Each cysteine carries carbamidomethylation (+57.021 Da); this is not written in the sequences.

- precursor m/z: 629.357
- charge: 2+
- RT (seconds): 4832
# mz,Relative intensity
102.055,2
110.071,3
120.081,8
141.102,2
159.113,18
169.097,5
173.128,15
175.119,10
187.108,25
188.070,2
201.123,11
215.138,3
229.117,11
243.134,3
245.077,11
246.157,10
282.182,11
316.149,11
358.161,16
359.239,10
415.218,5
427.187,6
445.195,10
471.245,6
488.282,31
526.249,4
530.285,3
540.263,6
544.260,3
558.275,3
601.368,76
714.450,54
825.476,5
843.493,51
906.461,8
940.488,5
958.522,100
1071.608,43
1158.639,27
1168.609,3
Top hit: VSLDEIIEIAR
Estimated confidence: 99%
PTMs: none
Chemical formula: C55H96N14O19
Monoisotopic mass: 1256.6976 Da
Matched intensity: 92%
Backbone bonds with an ion: 10 of 10
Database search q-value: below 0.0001
Protein: 60S ribosomal protein L12 (SMACR_04007, A0A8S8ZKE5)
Explained peaks: 102.055 = immonium E, 159.113 = a2, 169.097 = b2-H2O, 173.128 = int. SL-CO, 175.119 = y1, 187.108 = b2, 201.123 = int. SL, 215.138 = int. EI-CO, 229.117 = int. LD, 243.134 = int. EI, 245.077 = int. DE, 246.157 = y2, 282.182 = b3-H2O, 316.149 = int. SLD, 358.161 = int. LDE, 359.239 = y3, 415.218 = b4, 445.195 = int. SLDE, 471.245 = y8-NH3^2, 488.282 = y4, 526.249 = b5-H2O, 544.260 = b5, 601.368 = y5, 714.450 = y6, 825.476 = y7-H2O, 843.493 = y7, 958.522 = y8, 1071.608 = y9, 1158.639 = y10

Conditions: Species: Sordaria macrospora. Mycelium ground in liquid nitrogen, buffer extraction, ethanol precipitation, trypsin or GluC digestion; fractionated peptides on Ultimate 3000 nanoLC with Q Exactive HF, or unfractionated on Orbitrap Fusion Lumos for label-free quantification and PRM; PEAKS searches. Recorded for this sample: strain: R19027 (wild type); genotype: wild type; genome: PRJNA391581; material: mycelium; time: 7 days; medium: BMM liquid medium; method: trypsin digestion, pH 8. The sample was digested using trypsin.